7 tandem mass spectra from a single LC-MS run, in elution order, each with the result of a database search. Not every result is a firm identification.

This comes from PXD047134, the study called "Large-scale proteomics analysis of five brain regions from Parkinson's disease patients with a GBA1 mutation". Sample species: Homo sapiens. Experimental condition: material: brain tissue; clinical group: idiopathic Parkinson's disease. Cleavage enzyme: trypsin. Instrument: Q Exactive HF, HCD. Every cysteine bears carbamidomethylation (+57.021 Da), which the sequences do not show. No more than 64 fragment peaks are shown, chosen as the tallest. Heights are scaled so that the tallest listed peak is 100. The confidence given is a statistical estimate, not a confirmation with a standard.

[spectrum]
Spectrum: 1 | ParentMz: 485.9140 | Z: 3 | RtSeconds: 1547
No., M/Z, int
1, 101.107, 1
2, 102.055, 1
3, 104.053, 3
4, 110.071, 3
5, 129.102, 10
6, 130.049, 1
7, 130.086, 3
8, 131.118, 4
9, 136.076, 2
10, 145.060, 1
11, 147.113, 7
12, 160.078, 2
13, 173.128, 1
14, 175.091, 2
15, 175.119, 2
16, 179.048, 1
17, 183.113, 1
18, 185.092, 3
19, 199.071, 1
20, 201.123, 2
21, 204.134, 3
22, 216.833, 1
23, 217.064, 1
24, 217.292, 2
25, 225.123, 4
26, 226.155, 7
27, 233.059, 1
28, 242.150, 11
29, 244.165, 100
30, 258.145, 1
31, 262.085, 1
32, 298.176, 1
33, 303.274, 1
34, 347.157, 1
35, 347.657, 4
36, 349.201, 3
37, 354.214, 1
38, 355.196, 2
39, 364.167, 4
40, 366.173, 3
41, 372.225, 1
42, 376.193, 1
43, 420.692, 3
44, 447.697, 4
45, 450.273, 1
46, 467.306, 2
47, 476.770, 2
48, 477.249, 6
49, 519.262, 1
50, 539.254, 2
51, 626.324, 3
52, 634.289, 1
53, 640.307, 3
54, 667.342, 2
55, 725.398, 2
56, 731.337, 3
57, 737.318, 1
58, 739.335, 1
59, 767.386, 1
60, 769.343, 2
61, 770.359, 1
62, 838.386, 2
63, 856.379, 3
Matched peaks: a1 at 101.107, imm. E at 102.055, imm. M at 104.053, y1-H2O at 129.102, y1-NH3 at 130.086, y1 at 147.113, y7^2 at 366.173, y5 at 519.262, b5 at 626.324, y6 at 634.289, y7-CH4SO at 667.342, b6 at 725.398, y7 at 731.337
First choice: KRPDEVPDAGPM(ox)K
Estimated confidence: fairly confident, 85%
Theoretical neutral mass: 1454.7188 Da; Matched intensity: 16%; Organism: Homo sapiens; Order not fixed by the main ion series: K1-E5, A9-M12

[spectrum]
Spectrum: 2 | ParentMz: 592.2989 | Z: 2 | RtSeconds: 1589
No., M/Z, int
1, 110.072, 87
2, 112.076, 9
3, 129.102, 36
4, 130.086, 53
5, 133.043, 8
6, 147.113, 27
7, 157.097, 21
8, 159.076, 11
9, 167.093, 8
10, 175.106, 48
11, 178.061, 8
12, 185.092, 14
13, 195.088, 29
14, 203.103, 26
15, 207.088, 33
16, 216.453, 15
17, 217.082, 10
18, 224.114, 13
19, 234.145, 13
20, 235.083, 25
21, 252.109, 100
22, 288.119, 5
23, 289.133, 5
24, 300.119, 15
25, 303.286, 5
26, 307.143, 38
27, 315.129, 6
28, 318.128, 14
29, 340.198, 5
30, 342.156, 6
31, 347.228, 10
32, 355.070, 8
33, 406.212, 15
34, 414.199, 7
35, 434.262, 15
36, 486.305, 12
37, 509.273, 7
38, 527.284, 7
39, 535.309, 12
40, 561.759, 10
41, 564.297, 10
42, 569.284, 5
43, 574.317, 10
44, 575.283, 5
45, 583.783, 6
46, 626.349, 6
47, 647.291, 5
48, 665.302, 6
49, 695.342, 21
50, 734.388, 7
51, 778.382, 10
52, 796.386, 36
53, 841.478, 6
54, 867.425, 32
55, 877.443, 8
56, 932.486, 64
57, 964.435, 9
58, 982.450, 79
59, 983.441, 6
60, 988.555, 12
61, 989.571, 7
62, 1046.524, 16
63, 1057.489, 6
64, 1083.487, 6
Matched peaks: imm. H at 110.072, y1-H2O at 129.102, y1-NH3 at 130.086, imm. C(cam) at 133.043, y1 at 147.113, a2 at 224.114, b2-NH3 at 235.083, b2 at 252.109, y2-H2O at 289.133, y2 at 307.143, y3 at 406.212, internal PTNT at 414.199, internal PTNTI at 527.284, precursor-NH3^2 at 583.783, internal PTNTIV at 626.349, b6-H2O at 647.291, b6 at 665.302, y6 at 734.388, b7 at 778.382, y8 at 932.486, y9 at 1046.524
First choice: HNPTNTIVCK
Estimated confidence: confident, 99%
Theoretical neutral mass: 1182.5815 Da; Matched intensity: 46%; Organism: Homo sapiens; Order not fixed by the main ion series: P3-T4, N5-T6
Likely also present: TTDATCTSLSK, charge 2, m/z 592.78; its peaks: b2 at 203.103, y2 at 234.145, b3 at 318.128, y3 at 347.228, y4 at 434.262, y5 at 535.309, y6 at 695.342, y7 at 796.386, y8 at 867.425, y9 at 982.450

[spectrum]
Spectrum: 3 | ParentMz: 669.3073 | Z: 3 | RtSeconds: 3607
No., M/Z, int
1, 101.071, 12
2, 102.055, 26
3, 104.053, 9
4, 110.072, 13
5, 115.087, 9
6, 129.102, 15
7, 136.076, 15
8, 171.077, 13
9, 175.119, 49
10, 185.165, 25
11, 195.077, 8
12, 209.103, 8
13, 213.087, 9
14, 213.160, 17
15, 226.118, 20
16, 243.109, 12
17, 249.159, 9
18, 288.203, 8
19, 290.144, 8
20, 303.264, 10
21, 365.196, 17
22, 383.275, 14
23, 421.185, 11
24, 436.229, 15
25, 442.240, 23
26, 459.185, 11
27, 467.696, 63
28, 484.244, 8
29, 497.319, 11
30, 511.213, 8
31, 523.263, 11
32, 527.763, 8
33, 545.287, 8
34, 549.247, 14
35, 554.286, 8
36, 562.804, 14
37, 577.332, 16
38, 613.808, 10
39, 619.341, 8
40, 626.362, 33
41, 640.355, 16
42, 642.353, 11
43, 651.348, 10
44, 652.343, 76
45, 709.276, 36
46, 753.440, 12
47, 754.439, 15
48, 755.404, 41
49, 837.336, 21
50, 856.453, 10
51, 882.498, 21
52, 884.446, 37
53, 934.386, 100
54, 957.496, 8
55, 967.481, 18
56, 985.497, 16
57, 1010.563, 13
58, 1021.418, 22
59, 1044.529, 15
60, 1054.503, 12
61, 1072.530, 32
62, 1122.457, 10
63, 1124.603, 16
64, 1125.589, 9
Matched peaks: imm. Q at 101.071, imm. E at 102.055, imm. M at 104.053, y1 at 175.119, internal PQ at 226.118, y2 at 290.144, b3 at 383.275, y3 at 421.185, y7-NH3^2 at 459.185, y7^2 at 467.696, b8-H2O^2 at 484.244, b4 at 497.319, y8^2 at 511.213, b9-H2O^2 at 527.763, y4 at 549.247, b5 at 626.362, y5 at 709.276, b6 at 755.404, y6 at 837.336, a7 at 856.453, b7 at 884.446, y7 at 934.386, a8 at 957.496, b8-H2O at 967.481, b8 at 985.497, y8 at 1021.418, a9 at 1044.529, b9 at 1072.530, y9 at 1122.457
First choice: RILNEEETSPQCQMDR
Estimated confidence: confident, 99%
Theoretical neutral mass: 2004.8993 Da; Matched intensity: 57%; Organism: Homo sapiens; Order not fixed by the main ion series: R1-L3

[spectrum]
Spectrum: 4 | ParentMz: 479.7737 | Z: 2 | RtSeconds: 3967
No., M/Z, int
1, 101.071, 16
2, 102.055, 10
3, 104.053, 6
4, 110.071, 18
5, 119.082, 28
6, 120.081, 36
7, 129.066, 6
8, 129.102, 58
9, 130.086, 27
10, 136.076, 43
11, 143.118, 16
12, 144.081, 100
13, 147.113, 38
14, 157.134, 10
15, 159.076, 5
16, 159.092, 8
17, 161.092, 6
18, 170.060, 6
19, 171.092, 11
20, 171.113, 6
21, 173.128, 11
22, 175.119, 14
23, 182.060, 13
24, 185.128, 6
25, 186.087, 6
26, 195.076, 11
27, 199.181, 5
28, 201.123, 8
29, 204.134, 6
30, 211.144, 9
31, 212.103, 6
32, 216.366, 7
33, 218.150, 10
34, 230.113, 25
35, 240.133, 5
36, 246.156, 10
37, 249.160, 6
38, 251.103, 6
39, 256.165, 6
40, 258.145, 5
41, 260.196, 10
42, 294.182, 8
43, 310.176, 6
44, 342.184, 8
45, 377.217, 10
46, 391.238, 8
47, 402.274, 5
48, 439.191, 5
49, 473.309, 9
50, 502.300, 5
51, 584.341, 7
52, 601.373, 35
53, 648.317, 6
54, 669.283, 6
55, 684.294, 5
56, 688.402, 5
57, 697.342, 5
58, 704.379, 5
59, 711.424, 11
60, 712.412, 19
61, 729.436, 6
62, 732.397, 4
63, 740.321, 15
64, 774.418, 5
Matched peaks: imm. Q at 101.071, imm. M at 104.053, y1-H2O at 129.102, y1-NH3 at 130.086, y1 at 147.113, b2-H2O at 212.103, b2 at 230.113, y2 at 260.196, internal PLM at 342.184, y3 at 391.238, y5 at 601.373, y6-NH3 at 712.412, y6 at 729.436
First choice: TQQPLMLK
Estimated confidence: confident, 99%
Theoretical neutral mass: 957.5317 Da; Matched intensity: 31%; Organism: Homo sapiens; Order not fixed by the main ion series: T1-Q2, P4-L5
Likely also present: SDVHTEAVQAALAK, charge 3, m/z 480.59; its peaks: y2 at 218.150, y4 at 402.274, b4 at 439.191, y5 at 473.309, b6 at 669.283, b7 at 740.321

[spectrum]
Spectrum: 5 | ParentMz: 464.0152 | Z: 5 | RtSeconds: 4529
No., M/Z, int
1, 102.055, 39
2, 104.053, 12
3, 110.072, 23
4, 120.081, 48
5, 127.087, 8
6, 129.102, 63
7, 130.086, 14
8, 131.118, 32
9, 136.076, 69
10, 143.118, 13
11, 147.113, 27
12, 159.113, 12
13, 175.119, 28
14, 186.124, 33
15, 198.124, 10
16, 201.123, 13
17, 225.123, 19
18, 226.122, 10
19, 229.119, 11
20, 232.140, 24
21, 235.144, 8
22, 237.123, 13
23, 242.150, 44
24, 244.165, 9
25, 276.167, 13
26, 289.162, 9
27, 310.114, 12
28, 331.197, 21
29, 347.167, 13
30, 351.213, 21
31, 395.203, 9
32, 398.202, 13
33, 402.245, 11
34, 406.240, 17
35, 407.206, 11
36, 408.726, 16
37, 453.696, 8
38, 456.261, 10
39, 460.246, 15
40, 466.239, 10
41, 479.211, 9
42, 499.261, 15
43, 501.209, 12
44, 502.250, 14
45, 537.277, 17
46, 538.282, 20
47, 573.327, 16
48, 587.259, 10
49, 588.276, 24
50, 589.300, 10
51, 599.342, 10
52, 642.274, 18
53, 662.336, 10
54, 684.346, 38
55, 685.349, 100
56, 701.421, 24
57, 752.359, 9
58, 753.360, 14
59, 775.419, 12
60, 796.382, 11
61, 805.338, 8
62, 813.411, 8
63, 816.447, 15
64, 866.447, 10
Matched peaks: imm. E at 102.055, imm. M at 104.053, imm. H at 110.072, imm. F at 120.081, imm. Y at 136.076, y1 at 175.119, b2-H2O at 198.124, y2 at 276.167, y3 at 407.206
First choice: KSEEDGKEYHFISTEEMTR
Estimated confidence: tentative, 60%

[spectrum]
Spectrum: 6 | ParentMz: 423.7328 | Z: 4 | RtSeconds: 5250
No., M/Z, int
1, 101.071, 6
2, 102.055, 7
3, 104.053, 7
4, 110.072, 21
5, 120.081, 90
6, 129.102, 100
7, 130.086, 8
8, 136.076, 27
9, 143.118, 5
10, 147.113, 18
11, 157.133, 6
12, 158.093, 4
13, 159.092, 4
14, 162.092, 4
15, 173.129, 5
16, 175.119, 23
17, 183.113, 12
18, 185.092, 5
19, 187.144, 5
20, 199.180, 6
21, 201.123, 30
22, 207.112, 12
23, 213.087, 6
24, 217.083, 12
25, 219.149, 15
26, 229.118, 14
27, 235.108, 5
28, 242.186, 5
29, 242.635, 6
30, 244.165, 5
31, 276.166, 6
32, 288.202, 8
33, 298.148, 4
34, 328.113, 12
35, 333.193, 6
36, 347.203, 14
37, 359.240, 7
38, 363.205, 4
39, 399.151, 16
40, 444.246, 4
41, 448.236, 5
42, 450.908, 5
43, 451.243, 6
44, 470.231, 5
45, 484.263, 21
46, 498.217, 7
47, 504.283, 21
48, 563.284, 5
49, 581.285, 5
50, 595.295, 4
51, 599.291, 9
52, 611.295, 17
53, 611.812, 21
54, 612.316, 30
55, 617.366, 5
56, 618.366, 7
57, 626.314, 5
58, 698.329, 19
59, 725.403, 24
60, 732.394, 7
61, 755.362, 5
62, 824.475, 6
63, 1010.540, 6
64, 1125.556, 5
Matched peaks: imm. Q at 101.071, imm. H at 110.072, y1-NH3 at 158.093, y4^3 at 162.092, y1 at 175.119, a2 at 201.123, b2 at 229.118, y4^2 at 242.635, y2 at 276.166, y5-NH3^2 at 298.148, internal PDD at 328.113, y3 at 347.203, y6^2 at 363.205, internal PDDA at 399.151, y12^3 at 450.908, y12^3 M+1 at 451.243, y4 at 484.263, internal PDDAV at 498.217, y10^2 at 563.284, y5-NH3 at 595.295, y11^2 at 611.812, y5 at 612.316, y6 at 725.403, y13^2 at 732.394, y7 at 824.475, y9 at 1010.540, y10 at 1125.556
First choice: LDIKPDDAVLQHATR
Estimated confidence: confident, 99%
Theoretical neutral mass: 1690.9002 Da; Matched intensity: 39%; Organism: Homo sapiens; Order not fixed by the main ion series: L1-D2, D7-A8

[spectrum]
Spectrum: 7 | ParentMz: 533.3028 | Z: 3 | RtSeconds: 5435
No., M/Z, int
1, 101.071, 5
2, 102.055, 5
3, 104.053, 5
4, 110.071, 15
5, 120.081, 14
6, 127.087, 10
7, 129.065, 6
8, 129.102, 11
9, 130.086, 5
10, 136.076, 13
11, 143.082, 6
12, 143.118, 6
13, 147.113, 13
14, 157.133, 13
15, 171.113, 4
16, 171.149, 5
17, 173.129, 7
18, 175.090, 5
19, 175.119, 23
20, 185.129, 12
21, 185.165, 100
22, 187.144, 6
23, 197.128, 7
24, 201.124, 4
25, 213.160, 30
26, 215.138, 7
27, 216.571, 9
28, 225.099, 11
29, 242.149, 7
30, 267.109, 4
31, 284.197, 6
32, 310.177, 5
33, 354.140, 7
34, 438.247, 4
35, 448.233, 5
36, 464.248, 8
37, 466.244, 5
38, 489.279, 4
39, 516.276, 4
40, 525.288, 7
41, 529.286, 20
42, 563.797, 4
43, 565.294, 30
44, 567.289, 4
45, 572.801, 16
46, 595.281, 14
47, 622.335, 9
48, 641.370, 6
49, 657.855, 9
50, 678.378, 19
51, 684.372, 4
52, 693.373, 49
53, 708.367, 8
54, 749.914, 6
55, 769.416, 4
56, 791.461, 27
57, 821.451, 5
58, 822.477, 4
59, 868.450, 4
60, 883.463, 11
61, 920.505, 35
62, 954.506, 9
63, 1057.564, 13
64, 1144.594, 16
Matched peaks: imm. E at 102.055, imm. H at 110.071, internal AA at 143.082, internal AV-CO at 143.118, internal IA-CO at 157.133, internal AV at 171.113, y1 at 175.119, internal IA at 185.129, a2 at 185.165, internal IT-CO at 187.144, internal IT-H2O at 197.128, b2 at 213.160, internal IT at 215.138, internal SH at 225.099, internal AAV at 242.149, internal HE at 267.109, b3 at 284.197, internal SHE at 354.140, y4 at 464.248, y9^2 at 529.286, y10-H2O^2 at 563.797, y5 at 565.294, y10^2 at 572.801, y11^2 at 622.335, y12^2 at 657.855, y6 at 678.378, y13-H2O^2 at 684.372, y13^2 at 693.373, y14^2 at 749.914, y7 at 791.461, y9 at 1057.564, y10 at 1144.594
First choice: VIAAVSHELITSTTR
Estimated confidence: confident, 99%
Theoretical neutral mass: 1596.8835 Da; Matched intensity: 67%; Organism: Homo sapiens; Order not fixed by the main ion series: H7-E8, S12-T14